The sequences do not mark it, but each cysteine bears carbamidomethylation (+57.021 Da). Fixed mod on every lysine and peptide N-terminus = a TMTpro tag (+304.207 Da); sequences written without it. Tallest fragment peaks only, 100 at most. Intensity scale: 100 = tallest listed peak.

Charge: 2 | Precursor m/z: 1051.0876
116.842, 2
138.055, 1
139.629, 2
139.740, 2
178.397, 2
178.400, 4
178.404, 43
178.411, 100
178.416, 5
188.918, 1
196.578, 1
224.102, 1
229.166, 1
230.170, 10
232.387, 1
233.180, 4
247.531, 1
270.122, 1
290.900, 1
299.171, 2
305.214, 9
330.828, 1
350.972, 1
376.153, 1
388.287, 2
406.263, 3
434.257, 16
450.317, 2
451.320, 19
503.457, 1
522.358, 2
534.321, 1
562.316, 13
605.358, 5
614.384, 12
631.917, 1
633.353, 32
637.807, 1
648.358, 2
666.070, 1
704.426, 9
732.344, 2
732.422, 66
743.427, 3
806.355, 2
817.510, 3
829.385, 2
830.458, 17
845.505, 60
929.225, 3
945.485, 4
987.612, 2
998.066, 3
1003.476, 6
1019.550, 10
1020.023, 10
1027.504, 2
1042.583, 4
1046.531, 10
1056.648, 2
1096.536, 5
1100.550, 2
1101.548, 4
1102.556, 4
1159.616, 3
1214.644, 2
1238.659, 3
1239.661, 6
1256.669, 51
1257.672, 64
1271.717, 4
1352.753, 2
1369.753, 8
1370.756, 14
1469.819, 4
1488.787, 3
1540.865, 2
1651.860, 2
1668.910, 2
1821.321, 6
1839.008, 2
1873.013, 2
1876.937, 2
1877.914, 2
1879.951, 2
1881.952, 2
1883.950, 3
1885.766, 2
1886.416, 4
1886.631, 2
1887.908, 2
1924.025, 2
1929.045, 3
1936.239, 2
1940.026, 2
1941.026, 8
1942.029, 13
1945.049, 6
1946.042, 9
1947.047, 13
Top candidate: EQAVIPLTDSEYK - 99%
Modifications: only the fixed ones; Bonds covered: 12 of 12; Source protein: OTU domain-containing protein 7B (OTUD7B, Q6GQQ9); Neutral mass: 2100.161 Da; Residues whose order the peaks leave open: none
Ion assignments: 299.171 (int. QAV) | 305.214 (whole tag) | 406.263 (a1+) | 434.257 (b1+) | 451.320 (y1+) | 534.321 (a2+) | 562.316 (b2+) | 605.358 (a3+) | 614.384 (y2+) | 633.353 (b3+) | 704.426 (a4+) | 732.422 (b4+) | 743.427 (y3+) | 817.510 (a5+) | 830.458 (y4+) | 845.505 (b5+) | 945.485 (y5+) | 1042.583 (p-NH3++) | 1046.531 (y6+) | 1159.616 (y7+) | 1238.659 (y8-H2O+) | 1256.669 (y8+) | 1257.672 (y8+ isotope) | 1271.717 (b9+) | 1369.753 (y9+)

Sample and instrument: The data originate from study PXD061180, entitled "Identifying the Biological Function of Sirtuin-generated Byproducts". Source species: Homo sapiens. Recorded for this sample: strain: HCT116; material: cell lysate; extract: soluble fraction after 48-58 °C heat gradient; multiplexed treatments: water control, O-acetyl-ADP-ribose, ADP-ribose, nicotinamide, NAD, AMP (1 mM each). Peptides were produced with trypsin as the protease. Which instrument and fragmentation? Orbitrap Fusion Lumos and HCD.